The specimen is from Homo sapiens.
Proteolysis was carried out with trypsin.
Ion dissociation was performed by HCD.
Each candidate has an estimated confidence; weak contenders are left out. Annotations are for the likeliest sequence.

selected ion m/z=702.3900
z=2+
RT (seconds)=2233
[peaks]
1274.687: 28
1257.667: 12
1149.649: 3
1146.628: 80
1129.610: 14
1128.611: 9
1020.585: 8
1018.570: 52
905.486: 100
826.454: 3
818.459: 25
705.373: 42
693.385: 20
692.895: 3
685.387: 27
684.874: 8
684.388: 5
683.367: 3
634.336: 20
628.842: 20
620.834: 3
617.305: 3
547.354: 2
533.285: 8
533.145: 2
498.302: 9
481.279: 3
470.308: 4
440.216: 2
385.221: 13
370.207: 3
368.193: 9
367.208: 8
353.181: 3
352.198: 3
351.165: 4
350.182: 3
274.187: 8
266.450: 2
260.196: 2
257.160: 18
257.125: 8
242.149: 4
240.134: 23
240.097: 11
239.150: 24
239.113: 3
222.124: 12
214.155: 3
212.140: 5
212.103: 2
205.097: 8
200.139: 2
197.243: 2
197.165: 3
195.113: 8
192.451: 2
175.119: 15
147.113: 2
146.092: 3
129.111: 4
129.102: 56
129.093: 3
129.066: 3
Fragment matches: y1 +R 175.119, y2 +V 274.187, y4 +QM 533.285, y5 +T 634.336, y6 +A 705.373, y7 +L 818.459, y8 +S 905.486, y9 +I 1018.570, y10 +Q 1146.628, y11 +Q 1274.687, b2 +KQ 257.160, b3 +Q 385.221, b4 +I 498.302, b10 1129.610, y5-NH3 617.305, y10-H2O 1128.611, y11-NH3 1257.667, y11-H2O++ 628.842, b2-H2O 239.150, b2-NH3 240.134, b3-H2O 367.208, b3-NH3 368.193, b4-NH3 481.279, a4 470.308, precursor-H2O++ 692.895, precursor-NH3++ 693.385, internal QI-CO 214.155, internal QI 242.149, internal QQ 257.125, internal QQI 370.207
Putative peptide: KQQISLATQMVR at M+1 (probable)
Modified residues: none
Elemental formula: C59H107N19O18S
Calculated mass: 1401.7762 Da
Intensity explained: 74%
Bonds covered: 10 of 11
Protein's organism: Homo sapiens
Order not shown by the fragments: Q9-M10